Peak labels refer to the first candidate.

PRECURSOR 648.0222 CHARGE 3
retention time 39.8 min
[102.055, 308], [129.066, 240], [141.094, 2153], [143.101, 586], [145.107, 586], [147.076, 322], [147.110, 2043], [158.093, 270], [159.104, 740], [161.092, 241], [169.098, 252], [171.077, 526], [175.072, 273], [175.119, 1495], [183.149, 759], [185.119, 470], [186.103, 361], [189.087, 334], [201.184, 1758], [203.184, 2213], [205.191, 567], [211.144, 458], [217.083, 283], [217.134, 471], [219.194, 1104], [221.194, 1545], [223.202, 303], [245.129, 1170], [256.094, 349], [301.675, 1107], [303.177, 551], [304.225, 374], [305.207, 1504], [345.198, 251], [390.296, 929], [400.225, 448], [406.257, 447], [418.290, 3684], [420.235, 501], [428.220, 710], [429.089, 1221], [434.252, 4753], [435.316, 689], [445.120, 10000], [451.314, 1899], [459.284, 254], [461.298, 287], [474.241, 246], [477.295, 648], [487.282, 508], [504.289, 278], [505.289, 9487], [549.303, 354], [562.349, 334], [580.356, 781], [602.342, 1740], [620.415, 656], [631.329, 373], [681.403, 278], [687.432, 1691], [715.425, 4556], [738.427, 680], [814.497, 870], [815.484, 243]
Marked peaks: y1 +K[iTRAQ8plex] (451.314) | y2 +E (580.356) | y3 +T (681.403) | y4 +G (738.427) | b1 +[iTRAQ8plex]-E (434.252) | b2 +A (505.289) | b3 +P (602.342) | b4 +I (715.425) | b5 +V (814.497) | y2-H2O (562.349) | b2-H2O (487.282) | a1 (406.257) | a2 (477.295) | a4 (687.432) | imm. E (102.055) | intact tag (305.207)
Putative peptide: [iTRAQ8plex]-EAPIVSSTDGTEK[iTRAQ8plex] (confidence 99%)
Mods: an iTRAQ 8-plex tag on the N-terminus and an iTRAQ 8-plex tag on K13 | Molecular formula: C69[13C]14H140N20[15N]2O30 | Cleavages seen: 9 of 12 | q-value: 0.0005 | Protein: Solute carrier family 25 member 33 (Slc25a33, B2RZ89) | Residues whose order the peaks leave open: S6-D9

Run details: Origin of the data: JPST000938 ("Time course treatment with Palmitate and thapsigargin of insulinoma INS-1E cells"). This one is from Rattus rattus. Sample details: material: INS-1E insulinoma cells; strain: INS-1E. Enzymatic digestion was performed using trypsin. Fragmentation was carried out by HCD, with LTQ Orbitrap Velos as the instrument.